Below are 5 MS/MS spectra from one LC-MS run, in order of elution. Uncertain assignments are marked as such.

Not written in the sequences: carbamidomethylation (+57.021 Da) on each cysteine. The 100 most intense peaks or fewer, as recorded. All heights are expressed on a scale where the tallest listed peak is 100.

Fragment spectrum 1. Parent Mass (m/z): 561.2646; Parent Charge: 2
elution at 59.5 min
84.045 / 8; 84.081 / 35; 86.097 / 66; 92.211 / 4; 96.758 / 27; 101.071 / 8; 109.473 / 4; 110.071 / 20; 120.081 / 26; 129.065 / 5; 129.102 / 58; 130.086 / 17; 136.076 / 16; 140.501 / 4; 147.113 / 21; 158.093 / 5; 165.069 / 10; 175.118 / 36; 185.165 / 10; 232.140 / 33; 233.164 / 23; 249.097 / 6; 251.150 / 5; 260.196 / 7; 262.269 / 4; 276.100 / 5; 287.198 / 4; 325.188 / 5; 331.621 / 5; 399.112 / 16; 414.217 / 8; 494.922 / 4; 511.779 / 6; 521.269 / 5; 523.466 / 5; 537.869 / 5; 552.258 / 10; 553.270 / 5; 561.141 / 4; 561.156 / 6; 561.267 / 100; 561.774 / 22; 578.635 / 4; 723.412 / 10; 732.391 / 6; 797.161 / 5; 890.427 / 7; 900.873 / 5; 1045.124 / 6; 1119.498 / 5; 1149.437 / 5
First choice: no confident match
Measured neutral mass: 1120.515 Da

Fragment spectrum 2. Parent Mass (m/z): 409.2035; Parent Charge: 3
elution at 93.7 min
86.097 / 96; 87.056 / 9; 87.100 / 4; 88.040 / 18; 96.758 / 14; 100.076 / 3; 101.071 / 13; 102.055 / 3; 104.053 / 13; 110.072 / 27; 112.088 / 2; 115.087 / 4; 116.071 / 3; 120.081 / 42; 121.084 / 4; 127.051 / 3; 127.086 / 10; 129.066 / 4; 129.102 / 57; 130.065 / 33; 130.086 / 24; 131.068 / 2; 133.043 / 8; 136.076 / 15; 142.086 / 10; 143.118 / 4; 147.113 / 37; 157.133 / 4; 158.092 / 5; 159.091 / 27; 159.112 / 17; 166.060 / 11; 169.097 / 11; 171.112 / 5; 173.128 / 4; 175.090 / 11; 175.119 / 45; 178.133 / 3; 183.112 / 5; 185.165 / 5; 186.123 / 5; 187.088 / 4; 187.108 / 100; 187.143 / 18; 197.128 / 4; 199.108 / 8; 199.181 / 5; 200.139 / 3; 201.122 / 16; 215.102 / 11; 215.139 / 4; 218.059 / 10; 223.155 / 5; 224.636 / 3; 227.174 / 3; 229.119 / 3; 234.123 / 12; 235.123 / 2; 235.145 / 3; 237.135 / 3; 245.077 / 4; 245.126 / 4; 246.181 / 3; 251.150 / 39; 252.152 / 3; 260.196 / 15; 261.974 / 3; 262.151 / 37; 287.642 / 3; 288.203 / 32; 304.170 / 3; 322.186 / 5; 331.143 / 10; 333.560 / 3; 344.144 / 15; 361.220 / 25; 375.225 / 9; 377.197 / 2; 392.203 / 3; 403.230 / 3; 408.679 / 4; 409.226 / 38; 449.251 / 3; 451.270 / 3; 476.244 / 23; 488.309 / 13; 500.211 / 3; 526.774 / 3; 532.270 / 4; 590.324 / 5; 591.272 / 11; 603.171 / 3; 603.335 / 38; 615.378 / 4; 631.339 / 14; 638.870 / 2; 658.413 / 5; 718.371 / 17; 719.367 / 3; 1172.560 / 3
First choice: LHPTWDDVSR (very high)
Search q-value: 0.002; Measured neutral mass: 1224.589 Da
Peak assignments:
86.097 imm(L/I)
175.119 y1
251.150 b2
262.151 y2
159.091 imm(W)
110.072 imm(H)
361.220 y3
476.244 y4
88.040 imm(D)
591.272 y5
223.155 a2
158.092 y1-NH3
245.126 y2-NH3
87.100 imm(L/I) isotope
500.211 int PTWD
449.251 b4
252.152 b2 isotope
112.088 imm(R-NH3)

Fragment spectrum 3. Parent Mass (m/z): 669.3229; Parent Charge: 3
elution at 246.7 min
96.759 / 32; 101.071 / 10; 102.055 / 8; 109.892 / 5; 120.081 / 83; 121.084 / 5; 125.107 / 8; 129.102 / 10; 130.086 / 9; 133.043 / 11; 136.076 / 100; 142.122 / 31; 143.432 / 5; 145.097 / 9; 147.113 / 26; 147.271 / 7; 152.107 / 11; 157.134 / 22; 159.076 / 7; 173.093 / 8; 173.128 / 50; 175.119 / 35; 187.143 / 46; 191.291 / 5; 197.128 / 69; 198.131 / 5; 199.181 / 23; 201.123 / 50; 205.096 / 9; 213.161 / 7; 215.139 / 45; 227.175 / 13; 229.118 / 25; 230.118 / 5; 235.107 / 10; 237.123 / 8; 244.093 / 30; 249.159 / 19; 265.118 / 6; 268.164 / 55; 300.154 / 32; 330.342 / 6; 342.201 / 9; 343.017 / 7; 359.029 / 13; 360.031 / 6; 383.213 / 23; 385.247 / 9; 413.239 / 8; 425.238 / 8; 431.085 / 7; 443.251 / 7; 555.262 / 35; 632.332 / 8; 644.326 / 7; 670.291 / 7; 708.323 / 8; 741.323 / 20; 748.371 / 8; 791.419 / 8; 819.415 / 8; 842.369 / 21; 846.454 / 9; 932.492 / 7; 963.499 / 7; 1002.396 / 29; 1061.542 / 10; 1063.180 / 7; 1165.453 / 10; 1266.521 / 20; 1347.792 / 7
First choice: LTALDIITYCTADGDAHR (high)
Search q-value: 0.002; Measured neutral mass: 2004.947 Da
Peak assignments:
136.076 imm(Y)
197.128 b2-H2O
268.164 b3-H2O
187.143 a2
215.139 b2
175.119 y1
555.262 y5
300.154 int ALD
244.093 int ADG
1002.396 y9
383.213 y3
842.369 y8
1266.521 y11
741.323 y7
133.043 imm(C(cam))
1165.453 y10
342.201 int LDI
413.239 int ALDI
198.131 b2-H2O isotope

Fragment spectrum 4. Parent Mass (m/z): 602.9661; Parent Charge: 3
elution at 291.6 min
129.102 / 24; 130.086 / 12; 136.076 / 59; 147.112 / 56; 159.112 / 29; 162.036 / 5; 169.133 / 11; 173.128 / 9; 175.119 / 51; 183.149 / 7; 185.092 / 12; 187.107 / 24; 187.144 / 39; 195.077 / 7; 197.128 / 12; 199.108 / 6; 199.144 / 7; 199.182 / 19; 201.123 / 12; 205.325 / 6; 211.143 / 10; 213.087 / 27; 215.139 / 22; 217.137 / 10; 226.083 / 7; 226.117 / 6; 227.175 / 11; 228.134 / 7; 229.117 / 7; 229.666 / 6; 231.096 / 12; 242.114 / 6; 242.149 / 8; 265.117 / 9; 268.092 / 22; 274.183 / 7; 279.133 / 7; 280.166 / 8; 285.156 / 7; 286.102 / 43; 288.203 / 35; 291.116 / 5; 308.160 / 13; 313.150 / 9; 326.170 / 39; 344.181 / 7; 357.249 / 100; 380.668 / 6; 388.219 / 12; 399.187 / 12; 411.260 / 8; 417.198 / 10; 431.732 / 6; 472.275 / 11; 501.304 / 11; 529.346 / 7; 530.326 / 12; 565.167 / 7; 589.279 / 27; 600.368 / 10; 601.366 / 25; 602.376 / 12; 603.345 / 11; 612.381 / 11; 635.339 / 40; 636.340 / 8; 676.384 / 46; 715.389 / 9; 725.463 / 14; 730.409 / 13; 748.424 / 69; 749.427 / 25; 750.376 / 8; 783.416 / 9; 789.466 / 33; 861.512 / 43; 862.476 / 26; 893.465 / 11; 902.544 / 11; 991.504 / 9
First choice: no reliable match
Measured neutral mass: 1805.876 Da

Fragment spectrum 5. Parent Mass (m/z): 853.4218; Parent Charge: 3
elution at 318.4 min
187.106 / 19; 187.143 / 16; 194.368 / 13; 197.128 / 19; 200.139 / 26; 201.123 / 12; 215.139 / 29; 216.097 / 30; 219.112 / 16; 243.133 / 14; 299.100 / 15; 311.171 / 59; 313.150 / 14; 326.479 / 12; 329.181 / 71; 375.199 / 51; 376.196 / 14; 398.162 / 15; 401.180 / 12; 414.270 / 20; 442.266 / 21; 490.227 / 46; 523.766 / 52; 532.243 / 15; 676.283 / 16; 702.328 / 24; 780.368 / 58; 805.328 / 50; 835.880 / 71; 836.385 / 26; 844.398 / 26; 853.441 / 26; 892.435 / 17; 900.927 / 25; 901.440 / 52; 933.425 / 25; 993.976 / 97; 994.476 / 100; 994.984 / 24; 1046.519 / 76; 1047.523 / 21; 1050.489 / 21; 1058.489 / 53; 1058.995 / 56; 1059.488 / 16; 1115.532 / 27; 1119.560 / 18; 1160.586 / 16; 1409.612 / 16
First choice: unidentified
Measured neutral mass: 2557.244 Da

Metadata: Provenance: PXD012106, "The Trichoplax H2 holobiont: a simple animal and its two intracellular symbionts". The sample was prepared from Trichoplax sp. H2. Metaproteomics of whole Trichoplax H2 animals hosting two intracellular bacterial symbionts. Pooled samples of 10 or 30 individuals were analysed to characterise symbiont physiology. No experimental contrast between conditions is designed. Sample conditions: material: whole animals. Protease: trypsin. Spectra were recorded on Q Exactive using HCD fragmentation.